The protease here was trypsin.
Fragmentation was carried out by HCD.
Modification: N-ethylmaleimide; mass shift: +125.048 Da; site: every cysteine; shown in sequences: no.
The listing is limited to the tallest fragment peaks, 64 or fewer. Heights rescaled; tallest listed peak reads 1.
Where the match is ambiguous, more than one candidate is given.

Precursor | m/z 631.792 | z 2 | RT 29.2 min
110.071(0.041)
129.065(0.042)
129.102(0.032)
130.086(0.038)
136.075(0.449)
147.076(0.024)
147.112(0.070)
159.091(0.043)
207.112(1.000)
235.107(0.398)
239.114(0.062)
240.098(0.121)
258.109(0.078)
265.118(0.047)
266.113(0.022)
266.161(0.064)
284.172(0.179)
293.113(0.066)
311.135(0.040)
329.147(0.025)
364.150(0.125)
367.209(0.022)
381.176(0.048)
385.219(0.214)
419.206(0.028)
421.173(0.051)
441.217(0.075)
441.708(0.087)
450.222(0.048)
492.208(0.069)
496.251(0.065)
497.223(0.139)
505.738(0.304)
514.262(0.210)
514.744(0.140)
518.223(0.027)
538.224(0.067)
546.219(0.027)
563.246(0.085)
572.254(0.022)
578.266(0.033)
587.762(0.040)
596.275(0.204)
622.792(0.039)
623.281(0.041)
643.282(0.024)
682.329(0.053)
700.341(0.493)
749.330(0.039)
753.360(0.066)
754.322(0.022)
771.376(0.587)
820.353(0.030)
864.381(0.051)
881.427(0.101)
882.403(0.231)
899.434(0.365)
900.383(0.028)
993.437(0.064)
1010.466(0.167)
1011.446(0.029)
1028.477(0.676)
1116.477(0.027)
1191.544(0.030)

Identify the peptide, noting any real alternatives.
  AYEQAWETHK, confident, 99%

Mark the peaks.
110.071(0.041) H immonium
129.065(0.042) unassigned
129.102(0.032) y1-18
130.086(0.038) y1-17
136.075(0.449) Y immonium
147.076(0.024) unassigned
147.112(0.070) y1
159.091(0.043) W immonium
207.112(1.000) a2
235.107(0.398) b2
239.114(0.062) int TH
240.098(0.121) int EQ-18
258.109(0.078) int EQ
265.118(0.047) int YE-28
266.113(0.022) unassigned
266.161(0.064) y2-18
284.172(0.179) y2
293.113(0.066) int YE
311.135(0.040) int EQA-18
329.147(0.025) int EQA
364.150(0.125) b3
367.209(0.022) y3-18
381.176(0.048) unassigned
385.219(0.214) y3
419.206(0.028) unassigned
421.173(0.051) int YEQ
441.217(0.075) y7-18^2+
441.708(0.087) y7-17^2+
450.222(0.048) y7^2+
492.208(0.069) b4
496.251(0.065) y4-18
497.223(0.139) unassigned
505.738(0.304) y8-18^2+
514.262(0.210) y4
514.744(0.140) y8^2+
518.223(0.027) unassigned
538.224(0.067) unassigned
546.219(0.027) b5-17
563.246(0.085) b5
572.254(0.022) unassigned
578.266(0.033) unassigned
587.762(0.040) y9-17^2+
596.275(0.204) y9^2+
622.792(0.039) prec-18^2+
623.281(0.041) prec-17^2+
643.282(0.024) unassigned
682.329(0.053) y5-18
700.341(0.493) y5
749.330(0.039) b6
753.360(0.066) y6-18
754.322(0.022) unassigned
771.376(0.587) y6
820.353(0.030) unassigned
864.381(0.051) unassigned
881.427(0.101) y7-18
882.403(0.231) y7-17
899.434(0.365) y7
900.383(0.028) unassigned
993.437(0.064) unassigned
1010.466(0.167) y8-18
1011.446(0.029) y8-17
1028.477(0.676) y8
1116.477(0.027) b9
1191.544(0.030) y9

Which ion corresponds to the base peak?
Peak m/z 207.112 -> a2: the first 2 residues (AY), charge 1+, minus CO.